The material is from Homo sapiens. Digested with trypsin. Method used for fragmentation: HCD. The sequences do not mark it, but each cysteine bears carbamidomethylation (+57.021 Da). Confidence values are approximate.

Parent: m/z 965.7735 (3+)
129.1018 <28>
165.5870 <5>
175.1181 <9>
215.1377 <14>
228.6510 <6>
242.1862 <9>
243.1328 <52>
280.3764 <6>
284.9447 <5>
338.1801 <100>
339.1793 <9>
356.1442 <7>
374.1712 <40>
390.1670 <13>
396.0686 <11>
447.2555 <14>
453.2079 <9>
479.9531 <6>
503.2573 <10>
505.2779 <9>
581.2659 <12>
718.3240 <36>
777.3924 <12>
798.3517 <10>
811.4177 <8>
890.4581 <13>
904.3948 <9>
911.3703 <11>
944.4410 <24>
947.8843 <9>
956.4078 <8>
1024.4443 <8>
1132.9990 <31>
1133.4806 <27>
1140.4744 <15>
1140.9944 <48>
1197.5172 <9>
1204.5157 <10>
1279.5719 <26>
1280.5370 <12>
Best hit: LEM(ox)IKPEEVNLEEYEEWHQDYR
How sure: fairly confident
Modifications: oxidation on M3
Molecular formula: C128H187N31O44S
Precursor mass error: -2.8 ppm
Share of listed intensity explained: 51%
Bonds covered: 10 of 21
Protein: Ubiquitin carboxyl-terminal hydrolase 25 (USP25, Q9UHP3)
Precursor neutral mass: 2894.299 Da
Order not shown by the fragments: L1-E2, P6-E16
Matched peaks:
129.1018 <28> "?"
165.5870 <5> "?"
175.1181 <9> "y1"
215.1377 <14> "a2"
228.6510 <6> "?"
242.1862 <9> "internal IK"
243.1328 <52> "b2"
280.3764 <6> "?"
284.9447 <5> "?"
338.1801 <100> "y2"
339.1793 <9> "?"
356.1442 <7> "internal PEE"
374.1712 <40> "?"
390.1670 <13> "b3"
396.0686 <11> "?"
447.2555 <14> "?"
453.2079 <9> "y3"
479.9531 <6> "?"
503.2573 <10> "b4"
505.2779 <9> "?"
581.2659 <12> "y4"
718.3240 <36> "y5"
777.3924 <12> "?"
798.3517 <10> "?"
811.4177 <8> "?"
890.4581 <13> "?"
904.3948 <9> "y6"
911.3703 <11> "?"
944.4410 <24> "precursor-CH4SO+++"
947.8843 <9> "?"
956.4078 <8> "?"
1024.4443 <8> "?"
1132.9990 <31> "y17++"
1133.4806 <27> "?"
1140.4744 <15> "?"
1140.9944 <48> "?"
1197.5172 <9> "?"
1204.5157 <10> "?"
1279.5719 <26> "b20++"
1280.5370 <12> "?"